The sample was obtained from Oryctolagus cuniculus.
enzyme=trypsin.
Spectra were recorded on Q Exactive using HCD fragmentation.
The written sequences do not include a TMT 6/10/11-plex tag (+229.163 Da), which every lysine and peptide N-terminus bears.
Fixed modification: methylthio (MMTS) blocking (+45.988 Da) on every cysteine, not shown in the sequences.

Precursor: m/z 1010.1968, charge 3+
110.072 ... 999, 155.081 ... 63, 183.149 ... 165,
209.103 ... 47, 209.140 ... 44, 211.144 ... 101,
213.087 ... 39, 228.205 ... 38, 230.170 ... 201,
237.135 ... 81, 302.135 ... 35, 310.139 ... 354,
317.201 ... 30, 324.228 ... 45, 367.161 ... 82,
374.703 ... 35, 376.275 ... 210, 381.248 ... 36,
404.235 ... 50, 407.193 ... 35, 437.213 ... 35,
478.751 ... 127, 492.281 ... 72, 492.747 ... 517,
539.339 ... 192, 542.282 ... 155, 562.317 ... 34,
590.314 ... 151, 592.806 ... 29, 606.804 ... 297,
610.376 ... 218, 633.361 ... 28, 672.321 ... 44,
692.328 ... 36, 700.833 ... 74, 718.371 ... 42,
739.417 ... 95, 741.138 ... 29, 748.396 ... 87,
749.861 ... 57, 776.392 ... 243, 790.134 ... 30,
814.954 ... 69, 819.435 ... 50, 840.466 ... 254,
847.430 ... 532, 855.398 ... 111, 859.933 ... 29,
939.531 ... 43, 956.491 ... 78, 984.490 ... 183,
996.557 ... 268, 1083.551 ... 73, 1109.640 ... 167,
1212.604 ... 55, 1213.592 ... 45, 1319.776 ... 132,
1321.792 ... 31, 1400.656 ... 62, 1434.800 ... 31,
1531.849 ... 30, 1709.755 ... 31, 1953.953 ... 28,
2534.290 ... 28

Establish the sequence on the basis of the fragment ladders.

Taking the precursor at m/z 1010.1968 with its charge of 3+, we get a neutral mass of 3027.569 Da.

y-ion ladder, read starting at the C-terminus, from H2O plus a proton (19.018):
y1 376.275: +357.257 = K(+229.16)
y2 539.339: +163.064 = Y
y3 610.376: +71.037 = A
y4 739.417: +129.041 = E
y5 840.466: +101.049 = T
y6 939.531: +99.065 = V
y7 996.557: +57.026 = G
y8 1109.640: +113.083 = L/I
y10 1319.776: +210.136 = a gap that fits L/I + P (order open)
y11 1434.800: +115.024 = D
y12 1531.849: +97.049 = P
Beyond the last y ion, up to the whole peptide (MH+): 1496.73 = unidentified residues

b series, reading in from the N-terminus, initial value a proton (1.007):
b1 317.201: +316.194 = S with the terminal +229.16
b2 404.235: +87.034 = S
b3 590.314: +186.079 = W
b4 776.392: +186.078 = W
b5 847.430: +71.038 = A
b6 984.490: +137.060 = H
b7 1083.551: +99.061 = V
b8 1212.604: +129.053 = E
b10 1400.656: +188.052 = a gap that fits G + M (order open)

The complement of y 1531.849 lies 97.08 from b 1400.656: P

Partial sequence: SSWWAHVE(188.052 Da)PPD(210.136 Da)LGVTEAYK. Mass does not tell L from I, so L stands for either.

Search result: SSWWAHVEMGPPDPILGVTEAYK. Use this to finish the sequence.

The gap of 188.052 is MG, calculated 188.062.
The gap of 210.136 is PI, calculated 210.137.
The peptide's calculated mass is 3027.557 Da.

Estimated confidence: secure, 99%
Labelled peaks: Imm-H at 110.072, int GP at 155.081, int PI-CO at 183.149, int AH at 209.103, int HV-CO at 209.140, int PI at 211.144, int PD at 213.087, whole tag at 230.170, int HV at 237.135, int TEA at 302.135, int PPD at 310.139, b1 at 317.201, int PIL at 324.228, int GPPD at 367.161, y1 at 376.275, int PILG at 381.248, b2 at 404.235, int PPDP at 407.193, int AHVE at 437.213, b6^2+ at 492.747, y2 at 539.339, b7^2+ at 542.282, a3 at 562.317, b3 at 590.314, b8^2+ at 606.804, y3 at 610.376, int PPDPIL at 633.361, b9^2+ at 672.321, b10^2+ at 700.833, y4 at 739.417, a4 at 748.396, b4 at 776.392, y13^2+ at 814.954, a5 at 819.435, y5 at 840.466, b5 at 847.430, b13^2+ at 855.398, y6 at 939.531, a6 at 956.491, b6 at 984.490, y7 at 996.557, b7 at 1083.551, y8 at 1109.640, b8 at 1212.604, y10 at 1319.776, b10 at 1400.656, y11 at 1434.800, y12 at 1531.849